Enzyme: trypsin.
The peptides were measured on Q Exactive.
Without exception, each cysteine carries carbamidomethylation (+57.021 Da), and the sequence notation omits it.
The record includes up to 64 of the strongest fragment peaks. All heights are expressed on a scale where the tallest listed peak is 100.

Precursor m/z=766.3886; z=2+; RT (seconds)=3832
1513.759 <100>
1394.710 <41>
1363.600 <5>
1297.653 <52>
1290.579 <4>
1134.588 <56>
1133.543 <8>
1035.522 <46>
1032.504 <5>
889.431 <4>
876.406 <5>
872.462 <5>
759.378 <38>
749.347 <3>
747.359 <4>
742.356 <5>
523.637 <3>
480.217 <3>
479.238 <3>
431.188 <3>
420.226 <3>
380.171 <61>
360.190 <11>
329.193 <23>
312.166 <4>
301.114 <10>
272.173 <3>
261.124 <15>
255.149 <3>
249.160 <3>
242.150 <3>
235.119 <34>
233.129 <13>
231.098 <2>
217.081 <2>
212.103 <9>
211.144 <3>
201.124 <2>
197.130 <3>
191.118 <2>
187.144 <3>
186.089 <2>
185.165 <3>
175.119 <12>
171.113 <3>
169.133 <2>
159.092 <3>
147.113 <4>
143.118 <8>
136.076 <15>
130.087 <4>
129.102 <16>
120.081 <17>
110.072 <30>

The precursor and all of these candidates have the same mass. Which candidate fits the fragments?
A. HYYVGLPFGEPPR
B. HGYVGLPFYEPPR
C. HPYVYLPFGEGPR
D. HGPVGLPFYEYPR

C fits best.

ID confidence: 99%
Fragment matches:
380.171: b3-H2O
1134.588: y10
1297.653: y11
1035.522: y9
1394.710: y12
759.378: y7
235.119: b2
110.072: Imm-H
329.193: y3
120.081: Imm-F
261.124: internal PY
136.076: Imm-Y
233.129: internal PY-CO
175.119: y1
360.190: internal PYV
872.462: y8
742.356: y7-NH3
312.166: y3-NH3
272.173: y2
255.149: y2-NH3
479.238: b4-H2O
211.144: internal LP